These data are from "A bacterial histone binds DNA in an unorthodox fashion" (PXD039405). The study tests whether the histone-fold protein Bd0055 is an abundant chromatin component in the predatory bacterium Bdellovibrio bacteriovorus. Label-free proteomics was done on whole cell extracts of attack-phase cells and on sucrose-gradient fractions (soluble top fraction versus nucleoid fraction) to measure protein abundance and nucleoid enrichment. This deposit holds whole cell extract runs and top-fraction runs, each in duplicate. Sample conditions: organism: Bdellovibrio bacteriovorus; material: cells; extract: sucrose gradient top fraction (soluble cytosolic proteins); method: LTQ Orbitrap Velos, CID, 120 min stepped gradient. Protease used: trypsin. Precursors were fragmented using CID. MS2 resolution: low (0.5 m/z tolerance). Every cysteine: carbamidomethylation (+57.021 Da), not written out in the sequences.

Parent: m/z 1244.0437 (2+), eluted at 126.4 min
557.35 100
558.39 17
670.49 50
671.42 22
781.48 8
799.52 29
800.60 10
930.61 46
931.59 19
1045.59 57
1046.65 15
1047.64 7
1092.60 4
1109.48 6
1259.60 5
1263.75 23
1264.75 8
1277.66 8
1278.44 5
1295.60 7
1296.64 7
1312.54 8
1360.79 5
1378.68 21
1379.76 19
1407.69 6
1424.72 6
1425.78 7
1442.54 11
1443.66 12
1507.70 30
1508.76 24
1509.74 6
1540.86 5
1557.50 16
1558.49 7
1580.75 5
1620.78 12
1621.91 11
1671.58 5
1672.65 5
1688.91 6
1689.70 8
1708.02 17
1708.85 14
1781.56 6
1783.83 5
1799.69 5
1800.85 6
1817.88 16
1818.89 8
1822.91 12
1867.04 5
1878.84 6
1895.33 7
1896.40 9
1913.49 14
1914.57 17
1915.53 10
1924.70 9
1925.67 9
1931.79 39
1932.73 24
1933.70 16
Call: GSM[Oxidation]NASTDSLEDAFDMELPVEGR, probability 0.99
Molecular formula: C101H159N27O42S2
Theoretical neutral mass: 2486.0577 Da
Bonds covered: 12 of 22
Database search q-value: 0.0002
Taxon: Bdellovibrio bacteriovorus
Labelled peaks:
- y5+, 557.35
- y6+, 670.49
- y7+, 799.52
- y8+, 930.61
- y9+, 1045.59
- y11+, 1263.75
- y12+, 1378.68
- y13+, 1507.70
- y14+, 1620.78
- y15+, 1708.02
- y16+, 1822.91
- b11+, 1109.48
- b13+, 1295.60
- b14+, 1442.54
- b16+, 1688.91
- b17+, 1817.88
- y7-H2O+, 781.48
- y12-H2O+, 1360.79
- b11-NH3+, 1092.60
- b13-H2O+, 1277.66
- b14-H2O+, 1424.72
- b14-NH3+, 1425.78
- b16-NH3+, 1671.58
- b17-H2O+, 1799.69
- b17-NH3+, 1800.85
- y5+ isotope, 558.39
- y6+ isotope, 671.42
- y7+ isotope, 800.60
- y8+ isotope, 931.59
- y9+ isotope, 1046.65
- y11+ isotope, 1264.75
- b13+ isotope, 1296.64
- y12+ isotope, 1379.76
- y13+ isotope, 1508.76
- y14+ isotope, 1621.91
- b16-NH3+ isotope, 1672.65
- y15+ isotope, 1708.85
- b17+ isotope, 1818.89